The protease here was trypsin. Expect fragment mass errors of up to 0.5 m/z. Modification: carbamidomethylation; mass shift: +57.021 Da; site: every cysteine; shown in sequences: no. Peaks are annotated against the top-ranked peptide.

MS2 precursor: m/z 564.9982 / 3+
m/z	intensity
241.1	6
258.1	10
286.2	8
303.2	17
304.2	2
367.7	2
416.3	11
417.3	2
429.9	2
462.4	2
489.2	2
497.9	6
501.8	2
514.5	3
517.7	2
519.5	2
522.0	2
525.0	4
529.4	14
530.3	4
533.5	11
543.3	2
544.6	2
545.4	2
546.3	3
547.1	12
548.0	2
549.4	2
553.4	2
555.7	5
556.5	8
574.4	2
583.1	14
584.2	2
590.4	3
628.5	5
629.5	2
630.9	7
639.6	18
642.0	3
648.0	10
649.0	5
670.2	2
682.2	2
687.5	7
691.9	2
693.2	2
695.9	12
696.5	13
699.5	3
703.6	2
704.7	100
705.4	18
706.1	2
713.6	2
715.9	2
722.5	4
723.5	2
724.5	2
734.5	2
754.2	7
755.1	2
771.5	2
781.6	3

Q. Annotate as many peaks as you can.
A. 258.1: a2 or b4 2+ | 303.2: y3 | 416.3: y4 | 417.3: y4 isotope | 462.4: b8 2+ | 497.9: b9 2+ | 529.4: y5 | 530.3: y5 isotope | 533.5: b10 2+ | 583.1: b11 2+ | 590.4: y12 2+ | 628.5: y6 | 629.5: y6 isotope | 639.6: b12 2+ | 648.0: y13 2+ | 695.9: b13 2+ | 699.5: y7 | 704.7: y14 2+

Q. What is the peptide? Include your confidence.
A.
#1 WVLDRPGVAAVILGAR - high, 99%